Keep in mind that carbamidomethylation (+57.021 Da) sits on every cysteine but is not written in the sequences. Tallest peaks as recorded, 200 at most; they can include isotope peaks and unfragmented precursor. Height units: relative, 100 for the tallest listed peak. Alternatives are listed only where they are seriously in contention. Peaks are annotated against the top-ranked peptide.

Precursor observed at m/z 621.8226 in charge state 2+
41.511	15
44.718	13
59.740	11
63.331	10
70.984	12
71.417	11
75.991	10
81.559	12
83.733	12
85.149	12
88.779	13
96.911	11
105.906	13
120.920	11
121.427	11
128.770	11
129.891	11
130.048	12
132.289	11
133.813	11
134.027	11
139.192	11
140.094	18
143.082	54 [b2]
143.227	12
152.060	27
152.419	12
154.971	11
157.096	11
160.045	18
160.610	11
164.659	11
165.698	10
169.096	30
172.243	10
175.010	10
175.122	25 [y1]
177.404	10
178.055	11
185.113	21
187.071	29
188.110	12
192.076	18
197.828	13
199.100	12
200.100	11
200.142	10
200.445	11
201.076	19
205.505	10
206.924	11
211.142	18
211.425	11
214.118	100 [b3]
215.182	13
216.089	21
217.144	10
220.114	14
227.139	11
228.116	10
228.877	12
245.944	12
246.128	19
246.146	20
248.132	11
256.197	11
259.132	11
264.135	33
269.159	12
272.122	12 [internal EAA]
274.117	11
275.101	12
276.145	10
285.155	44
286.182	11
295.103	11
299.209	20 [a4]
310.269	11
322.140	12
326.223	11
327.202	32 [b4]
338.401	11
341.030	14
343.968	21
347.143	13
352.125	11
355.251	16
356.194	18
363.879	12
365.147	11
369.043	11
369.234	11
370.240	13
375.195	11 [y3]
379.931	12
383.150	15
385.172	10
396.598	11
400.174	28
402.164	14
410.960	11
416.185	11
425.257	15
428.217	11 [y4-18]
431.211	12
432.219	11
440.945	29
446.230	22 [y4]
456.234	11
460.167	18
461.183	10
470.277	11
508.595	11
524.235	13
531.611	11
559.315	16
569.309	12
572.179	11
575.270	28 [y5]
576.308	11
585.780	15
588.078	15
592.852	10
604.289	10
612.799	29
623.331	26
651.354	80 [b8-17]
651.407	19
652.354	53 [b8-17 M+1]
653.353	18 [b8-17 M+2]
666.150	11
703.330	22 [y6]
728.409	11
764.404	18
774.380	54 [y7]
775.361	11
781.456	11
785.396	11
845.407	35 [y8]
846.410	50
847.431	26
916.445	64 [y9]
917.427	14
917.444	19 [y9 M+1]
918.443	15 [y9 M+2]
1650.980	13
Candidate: AAALAAAQEAAER (prob. 99%)
Modified residues: none | Elemental formula: C51H87N17O19 | Theoretical neutral mass: 1241.6364 Da | Explained intensity: 27% | Bond coverage: 10 of 12 | Order taken from the database: A11-E12

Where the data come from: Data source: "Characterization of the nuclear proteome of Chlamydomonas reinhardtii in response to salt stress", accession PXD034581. The biological material was derived from Chlamydomonas reinhardtii. Nuclei isolated and nuclear proteins extracted (CelLytic PN kit); DTT reduction, iodoacetamide alkylation, trypsin digestion, C18 STAGE-tip desalting; nanoLC (Acquity, BEH130 C18, 85 min gradient) with CaptiveSpray on a Q-TOF maXis 3G, LC-MS/MS. Sample conditions: strain: CC-503 cw92 mt+; material: cells; extract: nuclear proteins; medium: TAP medium; time: 24 h. Peptides were generated by digestion with trypsin. The instrument used was maXis.